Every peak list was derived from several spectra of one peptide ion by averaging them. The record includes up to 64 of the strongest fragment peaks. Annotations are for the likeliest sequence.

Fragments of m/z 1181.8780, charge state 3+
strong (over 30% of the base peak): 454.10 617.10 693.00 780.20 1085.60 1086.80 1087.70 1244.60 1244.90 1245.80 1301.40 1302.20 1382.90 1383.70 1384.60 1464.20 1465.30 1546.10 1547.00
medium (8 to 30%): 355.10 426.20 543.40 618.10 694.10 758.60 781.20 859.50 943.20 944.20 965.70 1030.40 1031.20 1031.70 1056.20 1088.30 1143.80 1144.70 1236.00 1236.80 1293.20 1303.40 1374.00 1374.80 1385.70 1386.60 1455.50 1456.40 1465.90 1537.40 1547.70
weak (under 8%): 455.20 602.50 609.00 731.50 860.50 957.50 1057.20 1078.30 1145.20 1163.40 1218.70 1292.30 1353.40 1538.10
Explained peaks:
- y6, 731.50
- y8 +GA, 859.50
- y10 +PE, 1085.60
- y10^2, 543.40
- y11^2 +M, 609.00
- y13 +PA, 1384.60
- y13^2, 693.00
- y17^2, 965.70
- y18^2 +E, 1030.40
- y19^2 +N, 1086.80
- y20^2 +L, 1143.80
- y22^2 +TT, 1244.90
- y23^2 +I, 1301.40
- y24^2 +Y, 1382.90
- y25^2 +Y, 1464.20
- y26^2 +Y, 1546.10
- b3 +Q[Gln->pyro-Glu]EN, 355.10
- b4 +V, 454.10
- b5 +Y, 617.10
- b6 +Y, 780.20
- b7 +Y, 943.20
- b11-18, 1353.40
- a4, 426.20
- y22-17^2 or y22-18^2, 1236.00
- b5 isotope, 618.10
- b6 isotope, 781.20
- y8 isotope, 860.50
- b7 isotope, 944.20
- y13 isotope, 1385.70
Sequence: Q[Gln->pyro-Glu]ENVYYYITTLNENYHMPAMPEGAEEGIRK (99%)
Molecular formula: C157H231N39O51S2; Explained intensity: 55%; Order taken from the database: Q1-N3, N14-M17, P18-A19, P21-E22, G23-A24, E25-K30

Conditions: The sample was obtained from Escherichia coli. Fragmentation: CID. Low-resolution MS/MS; allow 0.5 m/z on fragment masses.